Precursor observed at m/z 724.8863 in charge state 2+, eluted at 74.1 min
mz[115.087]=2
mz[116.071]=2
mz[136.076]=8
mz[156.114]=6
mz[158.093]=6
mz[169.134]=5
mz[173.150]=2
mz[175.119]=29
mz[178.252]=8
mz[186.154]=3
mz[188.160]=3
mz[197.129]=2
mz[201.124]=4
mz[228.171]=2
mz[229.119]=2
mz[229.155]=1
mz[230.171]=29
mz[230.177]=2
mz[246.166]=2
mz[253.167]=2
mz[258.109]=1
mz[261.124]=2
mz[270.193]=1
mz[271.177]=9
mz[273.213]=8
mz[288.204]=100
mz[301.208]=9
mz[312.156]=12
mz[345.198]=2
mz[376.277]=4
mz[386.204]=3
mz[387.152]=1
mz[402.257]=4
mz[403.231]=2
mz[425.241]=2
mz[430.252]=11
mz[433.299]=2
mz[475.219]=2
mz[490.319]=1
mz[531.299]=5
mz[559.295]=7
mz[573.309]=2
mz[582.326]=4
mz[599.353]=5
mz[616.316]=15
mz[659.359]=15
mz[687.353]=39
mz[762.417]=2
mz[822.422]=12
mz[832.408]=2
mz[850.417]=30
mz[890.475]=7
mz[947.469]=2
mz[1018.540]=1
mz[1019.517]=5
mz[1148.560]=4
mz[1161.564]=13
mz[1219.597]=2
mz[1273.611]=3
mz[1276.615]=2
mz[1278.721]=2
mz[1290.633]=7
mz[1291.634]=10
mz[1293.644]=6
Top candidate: [TMT6plex]-AEEGAYPVDLR
Match confidence: 99%
Modifications: a TMT 6/10/11-plex tag on the N-terminus; Molecular formula: C61[13C]4H102N15[15N]O21; Precursor error: +4.9 ppm; Share of listed intensity explained: 84%; Bond coverage: 10 of 10; From protein: Efflux transporter, RND family, MFP subunit (Dhaf_3233, B8G1J9); Observed mass: 1447.758 Da
Fragment matches: 288.204 y2 | 687.353 b5 | 850.417 b6 | 230.171 cleaved tag | 175.119 y1 | 616.316 b4 | 659.359 a5 | 1161.564 b9 | 822.422 a6 | 312.156 int. PVD | 430.252 b2 | 301.208 b1 | 271.177 y2-NH3 | 136.076 Imm-Y | 273.213 a1 | 890.475 y8 | 559.295 b3 | 158.093 y1-NH3 | 531.299 a3 | 169.134 int. PV-CO | 599.353 y5 | 1019.517 y9 | 402.257 a2 | 582.326 y5-NH3 | 201.124 int. DL-CO | 1148.560 y10 | 386.204 y3-NH3 | 762.417 y6 | 197.129 int. PV | 403.231 y3 | 425.241 int. PVDL | 229.119 int. DL | 475.219 int. YPVD | 261.124 int. YP | 947.469 b7 | 832.408 b6-H2O | 258.109 int. EGA | 270.193 y2-H2O | 387.152 int. EEGA

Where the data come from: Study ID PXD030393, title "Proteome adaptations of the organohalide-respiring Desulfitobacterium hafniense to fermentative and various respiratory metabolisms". Species: Desulfitobacterium hafniense DCB-2. The sample: strain: DCB-2; material: cells; extract: OFF-Gel peptide fraction; fraction: 01. Proteolysis was carried out with trypsin. How were the spectra acquired? On Orbitrap Fusion Lumos, using HCD.